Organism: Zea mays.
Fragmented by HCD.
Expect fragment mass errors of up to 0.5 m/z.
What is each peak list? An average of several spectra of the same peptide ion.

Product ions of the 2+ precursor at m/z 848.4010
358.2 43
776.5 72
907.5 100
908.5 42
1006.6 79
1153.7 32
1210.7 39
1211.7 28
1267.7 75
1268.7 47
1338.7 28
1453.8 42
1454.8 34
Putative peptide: IEDAGGFVMWAGTWR (99%)
Formula: C78H110N20O21S
Matched intensity: 100%
Ion assignments: b3 (358.2), y6 (776.5), y7 (907.5), y7 isotope (908.5), y8 (1006.6), y9 (1153.7), y10 (1210.7), y10 isotope (1211.7), y11 (1267.7), y11 isotope (1268.7), y12 (1338.7), y13 (1453.8), y13 isotope (1454.8)